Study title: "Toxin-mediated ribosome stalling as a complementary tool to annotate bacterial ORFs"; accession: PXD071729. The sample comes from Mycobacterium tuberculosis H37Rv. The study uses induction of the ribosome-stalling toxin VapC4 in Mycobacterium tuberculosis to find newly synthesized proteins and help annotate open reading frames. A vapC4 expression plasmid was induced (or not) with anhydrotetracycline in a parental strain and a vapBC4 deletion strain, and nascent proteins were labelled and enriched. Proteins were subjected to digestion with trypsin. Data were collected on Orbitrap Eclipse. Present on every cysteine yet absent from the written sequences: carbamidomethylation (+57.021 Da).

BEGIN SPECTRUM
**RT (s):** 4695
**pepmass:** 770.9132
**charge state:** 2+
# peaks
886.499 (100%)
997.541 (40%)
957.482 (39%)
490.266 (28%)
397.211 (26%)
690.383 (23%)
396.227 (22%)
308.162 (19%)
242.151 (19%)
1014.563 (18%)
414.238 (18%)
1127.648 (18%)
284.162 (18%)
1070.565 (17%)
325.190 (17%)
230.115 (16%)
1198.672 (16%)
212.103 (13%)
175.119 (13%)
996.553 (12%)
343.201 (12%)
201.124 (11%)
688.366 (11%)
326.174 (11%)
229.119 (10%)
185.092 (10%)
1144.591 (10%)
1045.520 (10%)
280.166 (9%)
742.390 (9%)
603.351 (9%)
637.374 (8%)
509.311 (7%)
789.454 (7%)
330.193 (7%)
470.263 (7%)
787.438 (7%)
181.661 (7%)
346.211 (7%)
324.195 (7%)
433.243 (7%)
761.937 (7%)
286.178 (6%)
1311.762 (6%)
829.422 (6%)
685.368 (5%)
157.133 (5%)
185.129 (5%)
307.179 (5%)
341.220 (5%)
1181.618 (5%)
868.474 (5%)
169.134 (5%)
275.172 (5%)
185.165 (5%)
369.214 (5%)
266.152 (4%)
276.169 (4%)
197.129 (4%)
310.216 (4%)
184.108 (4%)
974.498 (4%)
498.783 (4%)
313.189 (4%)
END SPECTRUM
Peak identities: 957.48 [y10], 1070.57 [y11], 175.12 [y1], 201.12 [a2], 229.12 [b2], 742.39 [y7], 470.26 [b4], 324.20 [b3-H2O], 829.42 [y8], 685.37 [y6]
ID: EVLQIAGSGPNALDR picked at isotope +1 (highly likely, 90%)
Modified residues: none
Chemical formula: C65H110N20O23
Intensity explained: 16%
Measured neutral mass: 1539.812 Da (M+1 peak)
Residues the ladder does not order: E1-V2, L3-Q4, A6-G7, P10-D14
Likely interfering peptide: QTLAIQPVSIGSAGAK (2+, m/z 770.94): 230.12 [b2], 275.17 [y3], 343.20 [b3], 346.21 [y4], 414.24 [b4], 433.24 [y5], 490.27 [y6], 603.35 [y7], 690.38 [y8], 789.45 [y9], 886.50 [y10], 1014.56 [y11], 1127.65 [y12]